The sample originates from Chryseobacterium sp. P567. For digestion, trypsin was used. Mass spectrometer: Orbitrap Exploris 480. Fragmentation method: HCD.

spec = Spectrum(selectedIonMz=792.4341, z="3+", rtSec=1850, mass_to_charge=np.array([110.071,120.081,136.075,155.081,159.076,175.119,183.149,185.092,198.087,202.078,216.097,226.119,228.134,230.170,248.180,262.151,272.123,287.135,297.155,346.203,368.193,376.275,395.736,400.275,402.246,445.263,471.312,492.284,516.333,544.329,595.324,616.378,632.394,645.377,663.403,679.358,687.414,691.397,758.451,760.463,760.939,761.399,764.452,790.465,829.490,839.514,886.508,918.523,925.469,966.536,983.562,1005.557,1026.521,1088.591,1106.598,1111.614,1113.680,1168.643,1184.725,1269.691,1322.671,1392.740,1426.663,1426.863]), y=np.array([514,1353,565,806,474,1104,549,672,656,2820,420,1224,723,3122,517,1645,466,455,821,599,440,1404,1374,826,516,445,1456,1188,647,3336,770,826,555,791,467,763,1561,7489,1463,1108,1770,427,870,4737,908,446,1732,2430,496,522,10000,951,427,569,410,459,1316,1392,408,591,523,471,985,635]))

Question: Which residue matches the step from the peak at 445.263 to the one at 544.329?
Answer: That is a gap of 99.066, so it matches valine (V) (residue mass 99.068).

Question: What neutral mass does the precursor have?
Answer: The m/z less the proton mass (1.00728), all multiplied by 3, is 2374.280 Da.

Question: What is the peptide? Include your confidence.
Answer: [TMT6plex]-ASGVFVQSTTGQPGAAATIQVR
Estimated confidence: 99%

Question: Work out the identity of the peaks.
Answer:
y1+	175.119
y3+	402.246
y5+	616.378
y6+	687.414
y7+	758.451
y8+	829.490
y9+	886.508
y10+	983.562
y10++	492.284
y11+	1111.614
y12+	1168.643
y13+	1269.691
b3+	445.263
b4+	544.329
b5+	691.397
b6+	790.465
b7+	918.523
b8+	1005.557
b9+	1106.598
b12+	1392.740
y10-NH3+	966.536
b9-H2O+	1088.591
a4+	516.333
a5+	663.403
int PG	155.081
int TG	159.076
int QS-H2O	198.087
int QS	216.097
int QP	226.119
int VQ	228.134
int TGQ	287.135
int PGAA	297.155
int PGAAA	368.193
immonium F	120.081
tag ion	230.170

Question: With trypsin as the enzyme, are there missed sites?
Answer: There are none.

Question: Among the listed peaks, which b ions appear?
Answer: b3, b4, b5, b6, b7, b8, b9 and b12.

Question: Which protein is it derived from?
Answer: SusC/RagA family TonB-linked outer membrane protein (EG352_09540, A0AAD1DW75, Chryseobacterium indologenes), residues 81 to 102; it is shared, with other genes numbering 1.

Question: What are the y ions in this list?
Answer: y1, y3, y5, y6, y7, y8, y9, y10, y11, y12 and y13.